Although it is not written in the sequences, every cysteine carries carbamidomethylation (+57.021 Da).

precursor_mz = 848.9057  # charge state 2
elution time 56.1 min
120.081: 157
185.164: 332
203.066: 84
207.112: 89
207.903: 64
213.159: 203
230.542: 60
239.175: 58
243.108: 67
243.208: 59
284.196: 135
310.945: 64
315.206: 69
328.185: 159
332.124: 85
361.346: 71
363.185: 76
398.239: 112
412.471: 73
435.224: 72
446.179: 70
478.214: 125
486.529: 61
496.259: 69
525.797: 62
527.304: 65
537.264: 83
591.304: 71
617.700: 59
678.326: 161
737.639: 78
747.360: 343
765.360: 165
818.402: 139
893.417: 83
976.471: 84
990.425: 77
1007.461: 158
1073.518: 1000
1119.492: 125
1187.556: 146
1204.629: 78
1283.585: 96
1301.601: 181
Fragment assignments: 363.185 [y3+ +SEK]; 478.214 [y4+ +D]; 678.326 [y6+ +SL]; 765.360 [y7+ +S]; 893.417 [y8+ +Q]; 1007.461 [y9+ +N]; 213.159 [b2+ +VL]; 328.185 [b3+ +D]; 990.425 [y9-NH3+]; 185.164 [a2+]; 120.081 [Imm-F]
Putative IDs:
* VLDSFQNQSSLDSEK, 0.99
Molecular formula: C71H113N19O29
Calculated monoisotopic mass: 1695.7952 Da
Explained intensity: 30%
From protein: 3-hydroxyisobutyryl-CoA hydrolase (HIBCH, A0A671U7J7)

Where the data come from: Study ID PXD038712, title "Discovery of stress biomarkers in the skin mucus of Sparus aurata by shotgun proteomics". The sample originates from Sparus aurata. Conditions of this sample: material: skin mucus; treatment: hypoxia. The peptides result from digestion with trypsin. MS used: Q Exactive.